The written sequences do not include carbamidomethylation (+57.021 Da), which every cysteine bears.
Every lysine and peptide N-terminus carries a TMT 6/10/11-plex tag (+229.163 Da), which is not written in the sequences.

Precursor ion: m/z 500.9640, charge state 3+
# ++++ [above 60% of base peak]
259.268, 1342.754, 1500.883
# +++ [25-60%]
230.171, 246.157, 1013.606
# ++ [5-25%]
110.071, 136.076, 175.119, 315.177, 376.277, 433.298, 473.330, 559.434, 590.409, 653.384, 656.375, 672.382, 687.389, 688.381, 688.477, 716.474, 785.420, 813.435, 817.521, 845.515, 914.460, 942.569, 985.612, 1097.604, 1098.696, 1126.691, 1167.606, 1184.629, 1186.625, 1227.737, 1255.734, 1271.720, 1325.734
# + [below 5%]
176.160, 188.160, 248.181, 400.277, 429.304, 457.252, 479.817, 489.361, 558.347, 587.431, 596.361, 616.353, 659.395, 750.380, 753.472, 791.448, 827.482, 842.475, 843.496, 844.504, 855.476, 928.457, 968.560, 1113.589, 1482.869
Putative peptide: KEEPALEAR [high, 99%]
Precursor error: -0.8 ppm | Bonds covered: 8 of 8 | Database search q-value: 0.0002 | Precursor neutral mass: 1499.870 Da | Order not shown by the fragments: none
Ion assignments:
| m/z | ion |
|---|---|
| 1500.883 | p |
| 1013.606 | b5 |
| 246.157 | y2 |
| 230.171 | tag ion |
| 985.612 | a5 |
| 845.515 | b3 |
| 1255.734 | b7 |
| 656.375 | y6 |
| 1126.691 | b6 |
| 817.521 | a3 |
| 175.119 | y1 |
| 942.569 | b4 |
| 716.474 | b2 |
| 1098.696 | a6 |
| 688.477 | a2 |
| 914.460 | y8 |
| 559.434 | a1 |
| 785.420 | y7 |
| 1227.737 | a7 |
| 587.431 | b1 |

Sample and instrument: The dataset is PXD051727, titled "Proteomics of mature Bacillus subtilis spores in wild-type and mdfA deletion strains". Sample: Bacillus subtilis PY79. Conditions of this sample: strain: PY79; material: mature spores; extract: high pH reversed-phase peptide fraction; fraction: 2. Digestion: trypsin. Instrument used: Orbitrap Fusion.